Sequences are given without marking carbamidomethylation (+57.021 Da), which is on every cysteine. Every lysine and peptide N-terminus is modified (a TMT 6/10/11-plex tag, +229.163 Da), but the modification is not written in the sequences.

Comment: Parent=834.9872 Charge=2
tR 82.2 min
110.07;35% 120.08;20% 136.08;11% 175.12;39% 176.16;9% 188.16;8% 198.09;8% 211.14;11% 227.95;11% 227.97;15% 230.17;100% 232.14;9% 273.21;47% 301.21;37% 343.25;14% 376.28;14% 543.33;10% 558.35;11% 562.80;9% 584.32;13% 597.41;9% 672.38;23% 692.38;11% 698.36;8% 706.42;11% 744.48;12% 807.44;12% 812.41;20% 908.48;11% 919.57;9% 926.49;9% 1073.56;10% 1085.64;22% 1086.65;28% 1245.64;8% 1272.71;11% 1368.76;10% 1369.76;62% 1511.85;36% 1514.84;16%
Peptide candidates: {"APADNNIFPLIVR": "secure"}
Elemental formula: C74[13C]4H126N19[15N]O20
Mass error: +2.2 ppm
Bonds covered: 7 of 12
Observed mass: 1667.960 Da
Residues the ladder does not order: P2-D4, P9-V12
Peaks accounted for: immonium F at 120.08; y(1) at 175.12; intact tag at 230.17; a(1) at 273.21; b(1) at 301.21; b(4) at 584.32; y(5) at 597.41; b(5) at 698.36; y(6) at 744.48; b(6) at 812.41; y(9) at 1085.64; y(9) isotope at 1086.65; y(12) at 1368.76

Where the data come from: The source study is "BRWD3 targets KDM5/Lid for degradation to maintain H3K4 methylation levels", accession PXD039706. Taxon: Drosophila melanogaster. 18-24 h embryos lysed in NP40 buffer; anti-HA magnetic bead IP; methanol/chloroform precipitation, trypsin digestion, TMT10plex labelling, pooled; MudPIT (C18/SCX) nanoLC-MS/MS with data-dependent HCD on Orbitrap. Sample details: material: embryos; time: 18-24 h after egg laying; extract: anti-HA immunoprecipitation; mixed conditions: BRWD3-HA IP and Oregon-R control IP, 3 replicates each. Protein digestion was performed with trypsin. Recorded with HCD fragmentation (instrument: Orbitrap Fusion).